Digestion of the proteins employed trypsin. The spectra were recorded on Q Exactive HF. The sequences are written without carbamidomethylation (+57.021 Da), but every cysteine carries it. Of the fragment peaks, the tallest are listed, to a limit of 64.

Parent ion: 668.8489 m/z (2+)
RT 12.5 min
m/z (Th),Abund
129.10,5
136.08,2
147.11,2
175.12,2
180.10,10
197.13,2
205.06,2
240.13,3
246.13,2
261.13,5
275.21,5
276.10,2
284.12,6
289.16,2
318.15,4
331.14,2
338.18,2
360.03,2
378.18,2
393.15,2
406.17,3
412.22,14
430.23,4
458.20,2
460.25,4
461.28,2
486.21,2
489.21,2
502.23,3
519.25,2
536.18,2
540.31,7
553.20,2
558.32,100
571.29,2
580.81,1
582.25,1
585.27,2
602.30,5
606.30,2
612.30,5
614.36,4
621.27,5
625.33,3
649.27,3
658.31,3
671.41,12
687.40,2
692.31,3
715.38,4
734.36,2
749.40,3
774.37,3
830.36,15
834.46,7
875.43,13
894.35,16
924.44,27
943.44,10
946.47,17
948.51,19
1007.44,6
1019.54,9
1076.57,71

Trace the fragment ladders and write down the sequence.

The neutral mass of the precursor (m/z 668.8489, 2+) is 1335.683 Da.

y ladder (C-terminus first), start = water + proton (19.018):
y1 147.11: +128.09 = K
y2 275.21: +128.10 = K
y(n) 461.28: +186.07 = a gap consistent with W, or A + D, or E + G
y(n) 558.32: +97.04 = P
y(n) 671.41: +113.09 = L/I
y(n) 834.46: +163.05 = Y
y(n) 948.51: +114.05 = N
y(n) 1019.54: +71.03 = A
y(n) 1076.57: +57.03 = G
Subtract the last y ion from the whole peptide (MH+): 260.12 = a gap consistent with L/I + M(+15.99), or P + Y

b series (read from the N-terminus; start 1.007, a proton):
b2 261.13: +260.12 = a gap consistent with L/I + M(+15.99), or P + Y
b3 318.15: +57.02 = G

Putting the steps together: <gap 260.12>GANYLP<gap 186.07>KK. This is not a full sequence. Mass does not tell L from I, so L stands for either.

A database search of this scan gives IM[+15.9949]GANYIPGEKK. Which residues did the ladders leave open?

IM[+15.9949] accounts for the 260.12 gap (calc. 260.119).
GE accounts for the 186.07 gap (calc. 186.064).
The peptide's calculated mass is 1335.686 Da.

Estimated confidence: 0.99
Fragment ions: [(129.10, "y1-H2O+"), (136.08, "imm(Y)"), (147.11, "y1+"), (197.13, "b2-CH4SO+"), (205.06, "int. M[+15.9949]G"), (261.13, "b2+"), (275.21, "y2+"), (276.10, "int. M[+15.9949]GA"), (284.12, "int. PGE"), (318.15, "b3+"), (406.17, "int. GANY"), (412.22, "int. PGEK"), (461.28, "y4+"), (486.21, "b5-NH3+"), (540.31, "y5-H2O+"), (558.32, "y5+"), (602.30, "b6-CH4SO+"), (612.30, "y11++"), (649.27, "b6-NH3+"), (671.41, "y6+"), (715.38, "b7-CH4SO+"), (834.46, "y7+"), (948.51, "y8+"), (1019.54, "y9+"), (1076.57, "y10+")]